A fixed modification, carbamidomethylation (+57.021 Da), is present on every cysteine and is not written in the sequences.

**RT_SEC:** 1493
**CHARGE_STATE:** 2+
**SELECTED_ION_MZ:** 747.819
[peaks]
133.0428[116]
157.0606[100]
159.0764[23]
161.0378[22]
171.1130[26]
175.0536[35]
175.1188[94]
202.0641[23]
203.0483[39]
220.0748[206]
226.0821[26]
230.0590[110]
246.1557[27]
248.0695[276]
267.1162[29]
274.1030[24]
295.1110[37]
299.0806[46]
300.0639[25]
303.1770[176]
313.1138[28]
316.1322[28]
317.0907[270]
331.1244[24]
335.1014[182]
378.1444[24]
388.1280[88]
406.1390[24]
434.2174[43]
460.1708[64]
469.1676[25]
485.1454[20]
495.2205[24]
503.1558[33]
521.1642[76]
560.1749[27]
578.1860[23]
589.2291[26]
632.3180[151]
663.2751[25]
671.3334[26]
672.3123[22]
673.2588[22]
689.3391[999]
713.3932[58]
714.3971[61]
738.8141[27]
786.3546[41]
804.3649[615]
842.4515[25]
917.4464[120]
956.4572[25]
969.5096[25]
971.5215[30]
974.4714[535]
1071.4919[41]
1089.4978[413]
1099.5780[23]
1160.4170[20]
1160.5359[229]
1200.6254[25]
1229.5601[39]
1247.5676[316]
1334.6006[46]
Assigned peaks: 175.12 [y1] | 246.16 [y2] | 303.18 [y3] | 434.22 [y4] | 632.32 [y6] | 689.34 [y7] | 804.36 [y8] | 917.45 [y9] | 974.47 [y10] | 1089.50 [y11] | 1160.54 [y12] | 1247.57 [y13] | 1334.60 [y14] | 248.07 [b2] | 335.10 [b3] | 406.14 [b4] | 521.16 [b5] | 578.19 [b6] | 671.33 [y7-H2O] | 672.31 [y7-NH3] | 786.35 [y8-H2O] | 956.46 [y10-H2O] | 1071.49 [y11-H2O] | 1229.56 [y13-H2O] | 230.06 [b2-H2O] | 317.09 [b3-H2O] | 388.13 [b4-H2O] | 503.16 [b5-H2O] | 560.17 [b6-H2O] | 673.26 [b7-H2O] | 133.04 [a1] | 220.07 [a2] | 378.14 [a4] | 738.81 [precursor-H2O++] | 159.08 [internal-SA] | 171.11 [internal-GL] | 274.10 [internal-SAD] | 331.12 [internal-SADG]
Sequence: CSSADGLDGPTMGAR
Estimated probability: 0.99
Modified residues: only the fixed ones
Formula: C57H95N19O24S2
Monoisotopic mass: 1493.6239 Da
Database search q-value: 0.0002
Source protein: Disks large-associated protein 3 (Dlgap3, Q6PFD5)
Position in protein: 577-591

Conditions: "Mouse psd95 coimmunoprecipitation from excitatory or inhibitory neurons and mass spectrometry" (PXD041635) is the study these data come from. Sample: Mus musculus. The sample: genotype: PSD95-GFP knock-in, Cre in vGAT inhibitory neurons; neuron type: inhibitory; extract: GFP nanobody pull-down of PSD95 complexes. Digested with trypsin. MS2 spectra: HCD, acquired on LTQ.